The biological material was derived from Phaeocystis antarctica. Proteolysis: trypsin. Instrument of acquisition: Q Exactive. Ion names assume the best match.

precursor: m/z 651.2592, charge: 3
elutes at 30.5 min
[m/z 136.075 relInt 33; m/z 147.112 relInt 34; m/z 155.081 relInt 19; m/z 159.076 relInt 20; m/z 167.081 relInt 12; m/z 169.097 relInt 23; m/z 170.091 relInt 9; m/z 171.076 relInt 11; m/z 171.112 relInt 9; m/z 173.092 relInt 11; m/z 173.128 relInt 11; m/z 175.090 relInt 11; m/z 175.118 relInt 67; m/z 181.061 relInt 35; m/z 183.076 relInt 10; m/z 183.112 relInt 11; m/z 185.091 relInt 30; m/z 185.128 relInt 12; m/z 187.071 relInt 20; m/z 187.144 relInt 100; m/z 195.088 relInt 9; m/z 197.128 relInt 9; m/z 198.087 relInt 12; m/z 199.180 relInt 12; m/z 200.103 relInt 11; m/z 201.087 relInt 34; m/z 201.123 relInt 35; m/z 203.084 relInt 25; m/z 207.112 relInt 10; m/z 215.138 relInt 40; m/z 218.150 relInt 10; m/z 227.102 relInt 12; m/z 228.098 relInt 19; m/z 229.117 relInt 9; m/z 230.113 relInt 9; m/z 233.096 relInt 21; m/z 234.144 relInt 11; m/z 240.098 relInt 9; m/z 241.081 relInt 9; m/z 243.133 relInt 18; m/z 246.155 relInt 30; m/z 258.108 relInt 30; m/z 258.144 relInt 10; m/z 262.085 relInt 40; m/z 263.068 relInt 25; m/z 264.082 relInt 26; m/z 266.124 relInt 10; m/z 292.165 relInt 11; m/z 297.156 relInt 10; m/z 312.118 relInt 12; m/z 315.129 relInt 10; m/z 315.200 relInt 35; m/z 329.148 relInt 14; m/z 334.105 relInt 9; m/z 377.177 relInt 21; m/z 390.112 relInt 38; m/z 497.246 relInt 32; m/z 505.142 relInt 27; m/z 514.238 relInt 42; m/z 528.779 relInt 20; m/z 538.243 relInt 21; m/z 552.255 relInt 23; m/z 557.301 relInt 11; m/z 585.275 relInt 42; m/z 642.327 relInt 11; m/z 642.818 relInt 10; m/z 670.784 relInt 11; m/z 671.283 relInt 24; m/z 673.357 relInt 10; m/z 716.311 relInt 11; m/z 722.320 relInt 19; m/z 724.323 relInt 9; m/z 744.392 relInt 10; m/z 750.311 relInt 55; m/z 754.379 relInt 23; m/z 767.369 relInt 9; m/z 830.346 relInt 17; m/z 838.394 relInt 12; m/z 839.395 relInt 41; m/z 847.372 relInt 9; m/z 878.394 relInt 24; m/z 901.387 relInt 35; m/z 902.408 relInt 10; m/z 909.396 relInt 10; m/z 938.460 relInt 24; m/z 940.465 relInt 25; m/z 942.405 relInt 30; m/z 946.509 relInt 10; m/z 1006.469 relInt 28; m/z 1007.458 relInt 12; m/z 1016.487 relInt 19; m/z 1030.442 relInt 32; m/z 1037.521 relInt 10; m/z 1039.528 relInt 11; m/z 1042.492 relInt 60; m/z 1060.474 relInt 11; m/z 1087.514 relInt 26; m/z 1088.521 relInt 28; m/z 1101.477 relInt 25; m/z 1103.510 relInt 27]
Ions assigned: y1 175.118; y3 377.177; y4 514.238; y5 585.275; y6 716.311; y7 830.346; y8 901.387; y9 1030.442; y10 1101.477; y12-H2O²⁺ 670.784; y12-NH3²⁺ 671.283; b3-H2O 390.112; b4-H2O 505.142; a2 233.096
Sequence: EMM[+15.9949]DAQEAEANMAHSDR
Conf.: moderate
Other possibilities: EM[+15.9949]MDAQEAEANMAHSDR [very low]